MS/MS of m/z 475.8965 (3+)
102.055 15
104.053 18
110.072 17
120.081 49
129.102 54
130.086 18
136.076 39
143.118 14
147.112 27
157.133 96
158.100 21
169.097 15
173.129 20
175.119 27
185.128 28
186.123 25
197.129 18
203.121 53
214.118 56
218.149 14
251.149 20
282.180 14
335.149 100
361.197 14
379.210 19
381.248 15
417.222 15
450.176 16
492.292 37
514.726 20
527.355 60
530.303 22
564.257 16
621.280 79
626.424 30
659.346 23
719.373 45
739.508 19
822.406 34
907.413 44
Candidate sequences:
#1 AINVLGEASVDC(cam)R with a sodium ion in place of a proton (+21.982 Da) (unlocalised): 0.90
From protein: Myosin-binding protein H (Mybph, P70402); Neutral mass: 1424.668 Da
Identified fragments:
157.13 a2
175.12 y1
185.13 b2
335.15 y2
450.18 y3
514.73 y9 2+
564.26 y10 2+
621.28 y11 2+
719.37 b7

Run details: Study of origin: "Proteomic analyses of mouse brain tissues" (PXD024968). Sampled organism(s): Mus musculus. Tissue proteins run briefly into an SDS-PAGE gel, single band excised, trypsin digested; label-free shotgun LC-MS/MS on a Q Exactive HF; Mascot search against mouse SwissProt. Proteins were proteolysed with trypsin. Run on Q Exactive HF, fragmented with HCD.